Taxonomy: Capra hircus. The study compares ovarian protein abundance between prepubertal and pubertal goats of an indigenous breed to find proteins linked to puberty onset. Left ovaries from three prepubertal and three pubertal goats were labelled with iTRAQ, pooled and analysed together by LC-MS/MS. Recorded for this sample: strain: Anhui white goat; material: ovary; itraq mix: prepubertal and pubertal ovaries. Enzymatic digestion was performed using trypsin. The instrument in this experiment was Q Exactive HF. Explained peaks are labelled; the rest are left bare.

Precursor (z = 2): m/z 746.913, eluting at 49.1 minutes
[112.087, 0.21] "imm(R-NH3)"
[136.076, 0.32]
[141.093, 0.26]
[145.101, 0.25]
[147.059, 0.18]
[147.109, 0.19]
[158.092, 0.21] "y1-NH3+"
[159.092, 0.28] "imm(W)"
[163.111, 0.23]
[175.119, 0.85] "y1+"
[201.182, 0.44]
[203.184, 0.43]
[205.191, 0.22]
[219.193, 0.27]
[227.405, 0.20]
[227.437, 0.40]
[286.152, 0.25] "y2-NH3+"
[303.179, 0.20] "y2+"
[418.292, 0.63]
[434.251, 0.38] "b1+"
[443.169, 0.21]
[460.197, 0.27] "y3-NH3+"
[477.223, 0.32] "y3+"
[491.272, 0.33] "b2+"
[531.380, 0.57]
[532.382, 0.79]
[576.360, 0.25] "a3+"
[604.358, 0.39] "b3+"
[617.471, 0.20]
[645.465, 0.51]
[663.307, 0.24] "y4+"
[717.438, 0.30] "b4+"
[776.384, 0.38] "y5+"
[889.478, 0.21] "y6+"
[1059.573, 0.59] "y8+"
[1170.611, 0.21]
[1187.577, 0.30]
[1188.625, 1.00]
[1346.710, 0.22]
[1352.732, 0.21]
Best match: [iTRAQ8plex]-EGLLLWC[Propionamide]QR
Assignment confidence: 90%
Modifications: an iTRAQ 8-plex tag on the N-terminus and propionamide on C7
Chemical formula: C60[13C]7H109N18[15N]O17S
Calculated monoisotopic mass: 1491.8175 Da
Backbone bonds with an ion: 8 of 8
Neutral mass: 1491.811 Da
Stretches of unproven order: none